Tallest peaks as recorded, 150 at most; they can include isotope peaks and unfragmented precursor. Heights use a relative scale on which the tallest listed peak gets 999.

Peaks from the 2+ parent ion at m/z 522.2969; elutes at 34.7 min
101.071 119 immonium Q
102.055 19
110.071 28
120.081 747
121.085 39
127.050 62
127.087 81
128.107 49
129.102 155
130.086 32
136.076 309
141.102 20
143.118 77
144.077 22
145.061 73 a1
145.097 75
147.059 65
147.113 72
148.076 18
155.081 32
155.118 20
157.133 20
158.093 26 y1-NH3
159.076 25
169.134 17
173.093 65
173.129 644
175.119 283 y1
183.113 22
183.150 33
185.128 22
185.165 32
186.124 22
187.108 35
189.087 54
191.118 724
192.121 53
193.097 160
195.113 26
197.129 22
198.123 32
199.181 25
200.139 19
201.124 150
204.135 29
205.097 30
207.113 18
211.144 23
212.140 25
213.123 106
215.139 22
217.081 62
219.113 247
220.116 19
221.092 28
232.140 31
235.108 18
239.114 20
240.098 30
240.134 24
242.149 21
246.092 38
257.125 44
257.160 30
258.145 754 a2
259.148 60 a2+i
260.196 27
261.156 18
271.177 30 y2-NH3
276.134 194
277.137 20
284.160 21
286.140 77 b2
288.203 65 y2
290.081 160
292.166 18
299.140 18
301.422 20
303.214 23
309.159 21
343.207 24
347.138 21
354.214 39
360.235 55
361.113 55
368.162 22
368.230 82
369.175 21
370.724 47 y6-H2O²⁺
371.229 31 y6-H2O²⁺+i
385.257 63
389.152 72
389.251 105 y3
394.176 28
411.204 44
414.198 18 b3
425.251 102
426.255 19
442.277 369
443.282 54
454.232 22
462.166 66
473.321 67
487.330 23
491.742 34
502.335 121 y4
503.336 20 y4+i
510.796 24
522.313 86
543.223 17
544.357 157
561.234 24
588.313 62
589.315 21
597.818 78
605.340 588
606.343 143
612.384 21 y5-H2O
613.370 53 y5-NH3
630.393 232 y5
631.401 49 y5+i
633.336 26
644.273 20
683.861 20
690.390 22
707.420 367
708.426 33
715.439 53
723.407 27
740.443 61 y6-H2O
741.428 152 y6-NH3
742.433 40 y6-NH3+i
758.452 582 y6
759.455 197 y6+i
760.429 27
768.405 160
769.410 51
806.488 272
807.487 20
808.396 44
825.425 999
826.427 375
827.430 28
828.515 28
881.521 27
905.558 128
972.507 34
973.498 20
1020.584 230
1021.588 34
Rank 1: (cam)-DIQQLTLR
How sure: 0.45
Next best: D(cam)IQQLTLR (0.25)
The site of the modification is ambiguous.

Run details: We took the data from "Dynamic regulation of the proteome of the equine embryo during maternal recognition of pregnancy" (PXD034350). The sample under study is from Equus caballus. Experimental condition: material: embryo (conceptus). Digestion enzyme: trypsin. Acquired on Q Exactive HF with HCD.